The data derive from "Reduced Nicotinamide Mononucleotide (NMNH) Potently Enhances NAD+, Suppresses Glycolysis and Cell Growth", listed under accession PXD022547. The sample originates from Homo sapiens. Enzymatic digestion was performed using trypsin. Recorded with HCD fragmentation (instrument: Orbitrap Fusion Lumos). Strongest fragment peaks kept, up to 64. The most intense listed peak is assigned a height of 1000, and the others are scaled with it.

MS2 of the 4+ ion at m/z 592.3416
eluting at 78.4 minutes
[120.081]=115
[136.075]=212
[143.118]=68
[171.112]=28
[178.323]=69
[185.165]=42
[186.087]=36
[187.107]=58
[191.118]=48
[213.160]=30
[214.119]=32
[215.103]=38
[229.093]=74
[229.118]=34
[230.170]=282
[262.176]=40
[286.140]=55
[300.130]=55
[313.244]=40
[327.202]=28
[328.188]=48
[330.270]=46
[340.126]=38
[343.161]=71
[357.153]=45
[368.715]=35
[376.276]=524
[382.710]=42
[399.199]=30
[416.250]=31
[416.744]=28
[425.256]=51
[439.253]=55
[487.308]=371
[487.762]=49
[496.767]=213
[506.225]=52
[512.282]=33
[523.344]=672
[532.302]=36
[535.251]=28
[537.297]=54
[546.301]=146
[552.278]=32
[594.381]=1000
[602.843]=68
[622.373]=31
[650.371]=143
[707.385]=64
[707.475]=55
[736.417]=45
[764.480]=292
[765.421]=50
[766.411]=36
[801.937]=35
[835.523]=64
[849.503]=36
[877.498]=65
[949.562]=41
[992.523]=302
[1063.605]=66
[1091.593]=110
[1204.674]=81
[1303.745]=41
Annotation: 594.381 -> y3 | 523.344 -> y2 | 376.276 -> y1 | 487.308 -> b2 | 992.523 -> b7 | 764.480 -> y5 | 230.170 -> tag ion | 496.767 -> b7^2+ | 136.075 -> Imm-Y | 546.301 -> b8^2+ | 650.371 -> b3 | 120.081 -> Imm-F | 1091.593 -> b8 | 1204.674 -> b9 | 229.093 -> internal-NN | 343.161 -> internal-GGLD | 602.843 -> b9^2+ | 143.118 -> internal-GL-28 | 1063.605 -> y8 | 877.498 -> b6 | 707.385 -> b4 | 835.523 -> y6 | 187.107 -> internal-DV-28 | 286.140 -> internal-GLD | 439.253 -> b6^2+ | 300.130 -> internal-NNA | 537.297 -> b8-18^2+ | 487.762 -> b7-18^2+ | 328.188 -> internal-LDV | 330.270 -> a1 | 357.153 -> internal-NNAG | 185.165 -> internal-VL-28 | 382.710 -> b5^2+ | 1303.745 -> b10 | 949.562 -> y7 | 262.176 -> y2^2+ | 215.103 -> internal-DV | 186.087 -> internal-NA | 849.503 -> a6 | 766.411 -> b12^2+ | 801.937 -> b13^2+ | 229.118 -> internal-LD | 214.119 -> internal-VN | 622.373 -> a3 | 213.160 -> internal-VL | 399.199 -> internal-VNNA | 171.112 -> internal-GL | 327.202 -> internal-LVN
Leading candidate: K[+229.1629]EYGGLDVLVNNAGIAFK[+229.1629] (confidence 98%)
PTMs: a TMT 6/10/11-plex tag on K1 and a TMT 6/10/11-plex tag on K18; Chemical formula: C103[13C]8H178N24[15N]2O30; Monoisotopic mass: 2365.3411 Da; Precursor mass error: -1.6 ppm; Explained intensity: 90%; Backbone bonds with an ion: 15 of 17; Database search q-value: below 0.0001; From protein: Carbonyl reductase [NADPH] 1 (CBR1, P16152); Taxon: Homo sapiens; Residues whose order the peaks leave open: K1-E2, G14-I15